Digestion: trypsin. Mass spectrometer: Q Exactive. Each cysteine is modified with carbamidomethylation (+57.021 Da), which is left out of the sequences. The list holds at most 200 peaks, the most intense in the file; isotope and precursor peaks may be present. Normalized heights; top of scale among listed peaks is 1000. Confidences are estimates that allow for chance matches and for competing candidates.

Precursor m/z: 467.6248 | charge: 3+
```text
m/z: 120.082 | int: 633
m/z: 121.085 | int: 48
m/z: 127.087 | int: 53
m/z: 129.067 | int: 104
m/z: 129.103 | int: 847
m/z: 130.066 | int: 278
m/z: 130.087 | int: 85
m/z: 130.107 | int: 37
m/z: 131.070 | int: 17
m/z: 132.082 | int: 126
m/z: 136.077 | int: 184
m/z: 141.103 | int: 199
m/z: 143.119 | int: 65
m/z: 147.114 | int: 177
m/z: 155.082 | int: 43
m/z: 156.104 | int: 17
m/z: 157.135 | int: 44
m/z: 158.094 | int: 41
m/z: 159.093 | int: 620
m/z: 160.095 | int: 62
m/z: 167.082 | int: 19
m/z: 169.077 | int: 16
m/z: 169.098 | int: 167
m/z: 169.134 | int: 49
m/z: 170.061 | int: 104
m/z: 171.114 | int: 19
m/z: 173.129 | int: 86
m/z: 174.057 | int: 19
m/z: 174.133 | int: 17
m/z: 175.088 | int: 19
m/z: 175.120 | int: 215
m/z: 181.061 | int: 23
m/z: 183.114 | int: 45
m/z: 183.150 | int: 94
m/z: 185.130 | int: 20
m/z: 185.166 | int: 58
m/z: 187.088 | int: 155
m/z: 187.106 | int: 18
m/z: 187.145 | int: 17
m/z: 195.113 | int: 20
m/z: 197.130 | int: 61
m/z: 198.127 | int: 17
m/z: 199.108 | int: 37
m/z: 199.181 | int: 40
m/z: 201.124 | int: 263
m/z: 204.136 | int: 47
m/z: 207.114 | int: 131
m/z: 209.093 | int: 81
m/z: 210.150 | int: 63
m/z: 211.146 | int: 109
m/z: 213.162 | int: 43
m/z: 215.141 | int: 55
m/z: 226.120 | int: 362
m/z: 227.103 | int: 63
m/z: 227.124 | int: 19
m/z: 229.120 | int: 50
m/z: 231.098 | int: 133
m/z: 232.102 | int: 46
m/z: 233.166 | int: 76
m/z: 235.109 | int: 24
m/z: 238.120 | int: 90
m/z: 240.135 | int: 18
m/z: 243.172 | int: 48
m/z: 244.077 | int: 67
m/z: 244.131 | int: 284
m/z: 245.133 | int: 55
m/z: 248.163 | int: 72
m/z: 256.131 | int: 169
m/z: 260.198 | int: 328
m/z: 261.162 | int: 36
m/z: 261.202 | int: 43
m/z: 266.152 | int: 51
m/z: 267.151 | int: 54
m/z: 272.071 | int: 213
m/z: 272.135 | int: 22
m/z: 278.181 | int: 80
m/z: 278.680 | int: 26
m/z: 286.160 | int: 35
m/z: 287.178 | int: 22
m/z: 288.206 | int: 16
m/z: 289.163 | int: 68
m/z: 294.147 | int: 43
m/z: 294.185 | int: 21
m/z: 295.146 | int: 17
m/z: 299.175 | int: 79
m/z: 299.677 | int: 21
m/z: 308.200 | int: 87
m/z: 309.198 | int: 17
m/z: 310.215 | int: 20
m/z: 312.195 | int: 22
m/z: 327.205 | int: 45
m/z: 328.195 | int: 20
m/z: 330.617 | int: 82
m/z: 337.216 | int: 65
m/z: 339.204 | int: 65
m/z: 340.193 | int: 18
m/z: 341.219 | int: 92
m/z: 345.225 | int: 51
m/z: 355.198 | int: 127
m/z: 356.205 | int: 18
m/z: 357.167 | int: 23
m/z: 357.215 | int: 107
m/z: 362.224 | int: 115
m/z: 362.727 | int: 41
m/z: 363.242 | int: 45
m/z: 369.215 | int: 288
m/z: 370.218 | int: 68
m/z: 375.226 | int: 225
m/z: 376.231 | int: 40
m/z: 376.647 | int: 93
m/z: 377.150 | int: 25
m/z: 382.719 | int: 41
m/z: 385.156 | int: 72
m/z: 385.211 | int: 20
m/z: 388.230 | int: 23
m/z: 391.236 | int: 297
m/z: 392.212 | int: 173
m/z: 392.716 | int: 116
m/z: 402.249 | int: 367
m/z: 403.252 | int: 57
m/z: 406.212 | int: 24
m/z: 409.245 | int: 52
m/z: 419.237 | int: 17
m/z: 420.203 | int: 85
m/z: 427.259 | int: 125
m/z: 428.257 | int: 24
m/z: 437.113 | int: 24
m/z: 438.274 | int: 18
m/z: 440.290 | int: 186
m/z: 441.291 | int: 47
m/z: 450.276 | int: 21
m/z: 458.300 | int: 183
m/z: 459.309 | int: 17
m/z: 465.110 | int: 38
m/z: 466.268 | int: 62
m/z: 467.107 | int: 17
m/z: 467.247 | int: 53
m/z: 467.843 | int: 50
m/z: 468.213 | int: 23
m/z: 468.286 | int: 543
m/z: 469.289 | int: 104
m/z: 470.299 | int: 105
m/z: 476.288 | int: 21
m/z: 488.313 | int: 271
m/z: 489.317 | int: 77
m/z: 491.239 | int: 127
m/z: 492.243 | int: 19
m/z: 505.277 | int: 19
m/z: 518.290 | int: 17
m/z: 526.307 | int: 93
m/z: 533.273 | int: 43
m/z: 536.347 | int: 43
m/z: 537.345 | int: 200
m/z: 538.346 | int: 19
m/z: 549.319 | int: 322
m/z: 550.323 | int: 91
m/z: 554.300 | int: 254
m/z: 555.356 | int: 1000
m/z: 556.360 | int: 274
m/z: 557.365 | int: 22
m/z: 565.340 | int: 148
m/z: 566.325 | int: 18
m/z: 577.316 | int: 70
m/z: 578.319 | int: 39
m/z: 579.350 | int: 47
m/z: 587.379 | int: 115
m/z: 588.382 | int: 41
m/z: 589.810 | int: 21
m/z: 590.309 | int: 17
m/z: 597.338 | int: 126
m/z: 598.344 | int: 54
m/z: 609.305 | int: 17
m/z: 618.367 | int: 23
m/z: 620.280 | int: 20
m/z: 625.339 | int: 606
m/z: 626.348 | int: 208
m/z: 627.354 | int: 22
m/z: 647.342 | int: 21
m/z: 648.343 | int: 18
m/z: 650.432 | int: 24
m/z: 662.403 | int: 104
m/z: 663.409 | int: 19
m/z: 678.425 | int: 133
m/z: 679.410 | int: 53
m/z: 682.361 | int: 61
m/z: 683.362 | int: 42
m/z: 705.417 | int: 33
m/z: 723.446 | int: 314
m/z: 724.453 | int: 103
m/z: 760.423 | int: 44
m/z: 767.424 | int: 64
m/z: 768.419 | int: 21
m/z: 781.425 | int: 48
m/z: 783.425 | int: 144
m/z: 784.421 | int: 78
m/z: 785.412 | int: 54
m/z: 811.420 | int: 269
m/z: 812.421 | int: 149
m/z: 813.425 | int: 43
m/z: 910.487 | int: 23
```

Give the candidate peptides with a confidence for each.
#1 VPSALPLPAPPLTK [0.99]

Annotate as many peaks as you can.
555.356  y5+
129.103  y1-H2O+
402.249  y12+++
723.446  y7+
556.360  y5+ isotope
537.345  y5-H2O+
440.290  y4-H2O+
458.300  y4+
147.114  y1+
565.340  b6+
678.425  b7+
355.198  b4+
362.224  y7++
724.453  y7+ isotope
130.087  y1-NH3+
278.181  y5++
248.163  y2+
197.130  b2+
266.152  b3-H2O+
169.134  a2+
441.291  y4-H2O+ isotope
327.205  a4+
362.727  y7++ isotope
130.107  y1-H2O+ isotope
278.680  y5++ isotope
650.432  a7+
557.365  y5+ 2nd isotope
450.276  b5-H2O+
538.346  y5-H2O+ isotope
356.205  b4+ isotope